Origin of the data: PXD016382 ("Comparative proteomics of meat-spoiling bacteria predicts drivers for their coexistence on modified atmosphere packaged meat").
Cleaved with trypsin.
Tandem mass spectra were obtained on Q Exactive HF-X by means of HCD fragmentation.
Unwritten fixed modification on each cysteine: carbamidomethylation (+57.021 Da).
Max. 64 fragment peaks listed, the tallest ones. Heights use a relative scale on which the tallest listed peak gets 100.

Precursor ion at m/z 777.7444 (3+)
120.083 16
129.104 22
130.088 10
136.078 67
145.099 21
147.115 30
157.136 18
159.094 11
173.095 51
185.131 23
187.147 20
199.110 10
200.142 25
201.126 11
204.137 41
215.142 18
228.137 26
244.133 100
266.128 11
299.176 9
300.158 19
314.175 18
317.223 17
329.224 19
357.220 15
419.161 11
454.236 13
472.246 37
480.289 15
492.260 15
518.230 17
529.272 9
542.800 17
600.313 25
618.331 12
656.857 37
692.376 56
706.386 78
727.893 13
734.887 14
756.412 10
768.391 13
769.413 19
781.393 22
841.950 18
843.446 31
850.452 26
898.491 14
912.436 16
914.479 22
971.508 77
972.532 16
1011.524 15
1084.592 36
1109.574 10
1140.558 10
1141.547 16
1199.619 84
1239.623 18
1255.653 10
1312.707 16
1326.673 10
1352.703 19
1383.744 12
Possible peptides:
1. N[Deamidated]GYTVITITNDQSENHALLVK - 55%
2. something unlisted - 45%
Fragment matches: y1-NH3 = 130.09; Imm-Y = 136.08; y1 = 147.12; b4-H2O = 419.16; b5-H2O = 518.23; y11-H2O++ = 618.33; y13++ = 734.89; y15++ = 841.95; y16++ = 898.49